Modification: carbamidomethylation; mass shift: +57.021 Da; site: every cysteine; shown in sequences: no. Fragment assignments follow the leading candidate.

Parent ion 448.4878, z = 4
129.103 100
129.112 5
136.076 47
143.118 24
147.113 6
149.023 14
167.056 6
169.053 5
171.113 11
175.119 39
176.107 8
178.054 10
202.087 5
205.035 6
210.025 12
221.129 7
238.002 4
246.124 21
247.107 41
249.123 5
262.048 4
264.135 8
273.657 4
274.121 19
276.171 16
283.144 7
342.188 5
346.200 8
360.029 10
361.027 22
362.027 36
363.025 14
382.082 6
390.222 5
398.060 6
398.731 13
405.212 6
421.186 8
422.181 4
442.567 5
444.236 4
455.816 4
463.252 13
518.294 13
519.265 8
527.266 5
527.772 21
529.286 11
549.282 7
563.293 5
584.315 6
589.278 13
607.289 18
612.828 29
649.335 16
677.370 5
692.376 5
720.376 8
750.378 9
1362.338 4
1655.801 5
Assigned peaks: imm(R) 129.11; imm(Y) 136.08; y(1) 175.12; a(2) 264.14; y(4)²⁺ 273.66; b(2)-H2O 274.12; y(5)²⁺ 342.19; y(6)²⁺ 398.73; b(3)-H2O 421.19; precursor-NH3⁴⁺ 444.24; y(7)²⁺ 463.25; y(8)-NH3²⁺ 519.27; y(8)²⁺ 527.77; y(4)-NH3 529.29; b(4)-H2O 549.28; y(9)²⁺ 584.32; b(5)-NH3 607.29; y(10)²⁺ 612.83; b(6)-NH3 720.38
Interpretation: QYFKGLEELHQSRR, 0.99
Mods: none
Elemental formula: C79H123N25O23
Theoretical neutral mass: 1789.9224 Da
Mass error: -0.2 ppm
Matched intensity: 35%
Cleavages seen: 8 of 13
From protein: Mitochondrial ribosomal protein S18 (LtaPh_3623400, A0A640KWC9)
Location: 225-238
Organism: Leishmania tarentolae
Stretches of unproven order: Q1-K4, Q11-R13

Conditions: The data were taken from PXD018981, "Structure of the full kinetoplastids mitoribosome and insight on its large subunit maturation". Species in the dataset: Leishmania tarentolae and Trypanosoma cruzi cruzi. Proteolysis was carried out with trypsin. The mass spectrometer used for acquisition was Q Exactive.